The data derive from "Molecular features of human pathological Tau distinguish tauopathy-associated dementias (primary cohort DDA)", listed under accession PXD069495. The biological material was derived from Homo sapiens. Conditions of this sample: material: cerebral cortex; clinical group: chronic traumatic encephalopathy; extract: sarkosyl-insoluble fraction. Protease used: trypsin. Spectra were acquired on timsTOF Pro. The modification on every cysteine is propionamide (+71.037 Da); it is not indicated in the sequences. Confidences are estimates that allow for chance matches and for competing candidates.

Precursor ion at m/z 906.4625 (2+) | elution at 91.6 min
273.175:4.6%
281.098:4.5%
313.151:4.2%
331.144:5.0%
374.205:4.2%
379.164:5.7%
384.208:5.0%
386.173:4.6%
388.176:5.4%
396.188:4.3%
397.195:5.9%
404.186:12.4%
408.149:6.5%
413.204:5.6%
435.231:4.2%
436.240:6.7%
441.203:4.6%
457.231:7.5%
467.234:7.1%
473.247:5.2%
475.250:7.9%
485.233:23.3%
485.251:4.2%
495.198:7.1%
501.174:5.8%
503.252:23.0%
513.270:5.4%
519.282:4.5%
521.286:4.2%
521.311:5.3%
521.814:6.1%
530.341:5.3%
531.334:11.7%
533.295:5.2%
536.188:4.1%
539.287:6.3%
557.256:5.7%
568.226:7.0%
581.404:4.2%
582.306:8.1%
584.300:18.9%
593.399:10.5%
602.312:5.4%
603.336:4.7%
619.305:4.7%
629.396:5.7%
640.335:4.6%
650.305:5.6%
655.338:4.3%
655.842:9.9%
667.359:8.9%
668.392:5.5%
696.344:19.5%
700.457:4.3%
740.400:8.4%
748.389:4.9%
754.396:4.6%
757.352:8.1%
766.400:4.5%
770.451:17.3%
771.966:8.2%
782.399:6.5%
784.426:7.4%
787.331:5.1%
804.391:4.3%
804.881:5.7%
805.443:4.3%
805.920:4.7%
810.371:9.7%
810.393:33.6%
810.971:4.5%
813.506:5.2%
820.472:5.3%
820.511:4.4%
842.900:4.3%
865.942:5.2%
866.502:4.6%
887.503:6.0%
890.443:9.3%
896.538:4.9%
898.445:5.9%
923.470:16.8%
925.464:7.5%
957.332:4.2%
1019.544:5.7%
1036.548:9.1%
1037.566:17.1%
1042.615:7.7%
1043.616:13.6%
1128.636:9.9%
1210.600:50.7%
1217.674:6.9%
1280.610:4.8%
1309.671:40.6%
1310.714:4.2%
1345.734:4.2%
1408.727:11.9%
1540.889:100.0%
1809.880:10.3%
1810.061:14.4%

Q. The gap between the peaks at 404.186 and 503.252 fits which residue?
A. Spacing 99.066 -> valine (V), residue mass 99.068.

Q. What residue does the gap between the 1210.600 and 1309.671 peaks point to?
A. The gap amounts to 99.071; the matching residue is valine (V) at residue mass 99.068.

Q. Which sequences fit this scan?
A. SGTASVVCLLNNFYPR
Confidence in the match: almost certain

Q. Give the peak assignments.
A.
ion	m/z
y3	435.231
y4	582.306
y5	696.344
y6	810.393
y7	923.470
y8	1036.548
y9	1210.600
y10	1309.671
y10++	655.338
y11	1408.727
y12++	748.389
b5	404.186
b6	503.252
b7	602.312
y8-NH3	1019.544
b5-H2O	386.173
b6-H2O	485.233
b7-H2O	584.300
a6	475.250

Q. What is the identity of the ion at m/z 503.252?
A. At m/z 503.252: b6, corresponding to the first 6 residues (SGTASV), charge 1+.

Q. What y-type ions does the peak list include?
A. y3, y4, y5, y6, y7, y8, y9, y10, y11 and y12.